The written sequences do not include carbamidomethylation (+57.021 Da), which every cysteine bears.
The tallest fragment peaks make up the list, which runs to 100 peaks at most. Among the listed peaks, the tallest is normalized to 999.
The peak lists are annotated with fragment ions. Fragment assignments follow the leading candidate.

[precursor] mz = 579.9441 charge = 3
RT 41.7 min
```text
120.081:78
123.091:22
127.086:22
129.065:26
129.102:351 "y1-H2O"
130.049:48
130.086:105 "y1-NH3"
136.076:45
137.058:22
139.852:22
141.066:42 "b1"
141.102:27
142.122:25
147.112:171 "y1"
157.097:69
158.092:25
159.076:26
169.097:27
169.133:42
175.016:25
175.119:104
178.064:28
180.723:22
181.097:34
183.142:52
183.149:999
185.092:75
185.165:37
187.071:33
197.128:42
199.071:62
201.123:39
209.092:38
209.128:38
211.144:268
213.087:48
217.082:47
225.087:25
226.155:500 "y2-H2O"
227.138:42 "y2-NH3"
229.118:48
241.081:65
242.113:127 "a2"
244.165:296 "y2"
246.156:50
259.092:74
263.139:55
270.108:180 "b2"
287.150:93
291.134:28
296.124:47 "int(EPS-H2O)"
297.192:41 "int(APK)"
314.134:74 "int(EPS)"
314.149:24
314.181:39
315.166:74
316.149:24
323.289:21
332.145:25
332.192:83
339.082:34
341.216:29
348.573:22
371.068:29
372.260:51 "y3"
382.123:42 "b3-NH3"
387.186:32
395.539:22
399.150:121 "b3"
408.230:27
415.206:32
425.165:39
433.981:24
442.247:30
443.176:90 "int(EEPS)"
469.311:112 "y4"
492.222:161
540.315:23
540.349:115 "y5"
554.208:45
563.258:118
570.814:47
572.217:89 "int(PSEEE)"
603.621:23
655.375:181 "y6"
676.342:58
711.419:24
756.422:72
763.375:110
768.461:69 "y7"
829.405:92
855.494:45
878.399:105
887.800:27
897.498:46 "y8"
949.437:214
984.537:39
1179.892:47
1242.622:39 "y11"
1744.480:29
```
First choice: (+26)-NEEPSEEEIDAPKPK
P(correct): 90%
Monoisotopic mass: 1736.8105 Da
Precursor error: -0.0 ppm
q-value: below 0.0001
Protein's organism: Homo sapiens
Observed mass: 1736.810 Da
Residues the ladder does not order: S5-E7

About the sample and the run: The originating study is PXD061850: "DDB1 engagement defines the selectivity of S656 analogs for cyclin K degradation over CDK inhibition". The sample was obtained from Homo sapiens. The sample: strain: OCI-AML5; material: cells. Digestion protease: trypsin. How were the spectra acquired? On Q Exactive HF, using HCD.